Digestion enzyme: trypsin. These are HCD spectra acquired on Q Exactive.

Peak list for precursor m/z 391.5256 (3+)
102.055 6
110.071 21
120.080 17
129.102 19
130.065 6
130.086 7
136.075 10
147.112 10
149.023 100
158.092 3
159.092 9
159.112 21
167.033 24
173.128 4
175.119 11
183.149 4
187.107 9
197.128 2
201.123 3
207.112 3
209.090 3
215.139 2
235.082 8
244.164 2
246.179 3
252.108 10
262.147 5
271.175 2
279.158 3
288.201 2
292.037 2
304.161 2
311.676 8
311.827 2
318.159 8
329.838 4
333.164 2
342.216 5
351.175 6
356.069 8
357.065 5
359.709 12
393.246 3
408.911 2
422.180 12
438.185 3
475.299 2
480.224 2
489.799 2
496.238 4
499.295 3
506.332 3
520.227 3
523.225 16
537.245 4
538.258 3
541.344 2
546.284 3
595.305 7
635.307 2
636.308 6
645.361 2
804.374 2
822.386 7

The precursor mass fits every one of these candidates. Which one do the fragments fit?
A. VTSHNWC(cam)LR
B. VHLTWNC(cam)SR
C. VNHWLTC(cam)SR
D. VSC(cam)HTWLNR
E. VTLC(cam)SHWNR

VNHWLTC(cam)SR, listed as C. Matched b and y ions: 4 for A, 4 for B, 9 for C, 3 for D and 3 for E.

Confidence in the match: almost certain
Matched peaks:
m/z 175.119: y1
m/z 262.147: y2
m/z 422.180: y3
m/z 523.225: y4
m/z 636.308: y5
m/z 822.386: y6
m/z 480.224: y7^2
m/z 537.245: y8^2
m/z 351.175: b3
m/z 158.092: y1-NH3
m/z 804.374: y6-H2O
m/z 333.164: b3-H2O
m/z 520.227: b4-NH3
m/z 438.185: int NHW
m/z 110.071: Imm-H
m/z 159.092: Imm-W